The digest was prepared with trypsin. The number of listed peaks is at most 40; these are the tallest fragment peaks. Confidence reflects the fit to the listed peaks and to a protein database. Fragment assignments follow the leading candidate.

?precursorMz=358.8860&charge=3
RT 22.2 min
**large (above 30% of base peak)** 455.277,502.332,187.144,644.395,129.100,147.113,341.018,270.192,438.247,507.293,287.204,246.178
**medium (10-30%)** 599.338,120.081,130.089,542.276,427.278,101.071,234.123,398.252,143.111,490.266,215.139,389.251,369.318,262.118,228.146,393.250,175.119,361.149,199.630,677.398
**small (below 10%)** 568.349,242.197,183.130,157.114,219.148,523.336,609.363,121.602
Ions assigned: y1 +K = 147.11; y2 +V = 246.18; y3 +F = 393.25; y4 +N = 507.29; y6 +GL = 677.40; b2 +RL = 270.19; b3 +Q = 398.25; b3++ = 199.63; b4 +G = 455.28; b5 +L = 568.35; y4-NH3 = 490.27; b4-NH3 = 438.25; a2 = 242.20; a4 = 427.28; Q immonium = 101.07; F immonium = 120.08
Putative peptide: RLQGLNFVK
Chance of being right: 0.99
Molecular formula: C49H83N15O12 | Mass error: +1.5 ppm | Cleavages seen: 7 of 8 | Neutral mass: 1073.636 Da | Termini: one end was not made by the enzyme